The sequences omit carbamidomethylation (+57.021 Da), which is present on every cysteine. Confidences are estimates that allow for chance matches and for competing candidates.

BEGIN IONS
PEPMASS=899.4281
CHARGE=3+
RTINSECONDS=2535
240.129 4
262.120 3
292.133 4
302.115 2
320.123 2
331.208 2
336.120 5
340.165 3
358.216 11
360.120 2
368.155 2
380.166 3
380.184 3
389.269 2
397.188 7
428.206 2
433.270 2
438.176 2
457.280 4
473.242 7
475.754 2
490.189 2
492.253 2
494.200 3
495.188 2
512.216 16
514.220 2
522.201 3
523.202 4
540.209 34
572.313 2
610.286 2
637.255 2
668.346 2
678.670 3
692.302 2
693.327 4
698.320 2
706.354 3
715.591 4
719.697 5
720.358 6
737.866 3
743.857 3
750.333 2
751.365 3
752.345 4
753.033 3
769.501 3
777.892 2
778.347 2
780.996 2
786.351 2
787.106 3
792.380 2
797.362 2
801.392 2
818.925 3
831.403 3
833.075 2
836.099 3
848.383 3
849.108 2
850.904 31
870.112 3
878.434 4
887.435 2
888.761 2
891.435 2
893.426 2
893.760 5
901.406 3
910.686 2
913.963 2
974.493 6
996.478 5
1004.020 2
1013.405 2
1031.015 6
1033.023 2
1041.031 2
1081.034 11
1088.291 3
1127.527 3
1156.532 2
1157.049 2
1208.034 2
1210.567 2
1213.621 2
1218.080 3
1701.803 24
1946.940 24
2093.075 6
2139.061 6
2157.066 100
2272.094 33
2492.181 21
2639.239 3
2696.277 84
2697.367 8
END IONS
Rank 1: GFGYDPIFVPEGHALTFGEM(ox)EPAAK, 90%
Modified residues: oxidation on M20; Molecular formula: C125H178N28O37S; Theoretical neutral mass: 2695.2628 Da; Error: -0.1 ppm; Explained intensity: 67%; Cleavages seen: 11 of 24; Protein: dITP/XTP pyrophosphatase (CC_0146, Q9ABS4); Protein positions: 151-175; Observed mass: 2695.262 Da; Order not shown by the fragments: F8-V9, P10-E11, G12-T16, G18-K25
Fragment ions: 262.120: b3; 336.120: GYD internal; 457.280: PIFV internal; 473.242: DPIF internal; 512.216: a5; 522.201: b5-18; 540.209: b5; 637.255: b6; 737.866: y14^2; 750.333: b7; 831.403: y23^3; 848.383: y8; 850.904: y16^2; 891.435: y17-18^2; 893.426: p-18^3; 893.760: p-17^3; 996.478: b9; 1127.527: y21-18^2; 1218.080: y22^2; 1701.803: b16; 1946.940: y18; 2093.075: y20-64; 2139.061: y20-18; 2157.066: y20; 2272.094: y21; 2492.181: y23; 2639.239: y24; 2696.277: p

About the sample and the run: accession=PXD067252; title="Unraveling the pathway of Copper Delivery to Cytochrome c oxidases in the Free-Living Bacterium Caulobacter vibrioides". Origin (species): Caulobacter vibrioides NA1000. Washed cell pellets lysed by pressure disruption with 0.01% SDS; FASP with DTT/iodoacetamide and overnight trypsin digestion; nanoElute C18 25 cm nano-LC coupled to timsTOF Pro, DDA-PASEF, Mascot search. Conditions of this sample: strain: NA1000; material: whole cells. Protein cleavage by trypsin. Acquisition was done on timsTOF Pro.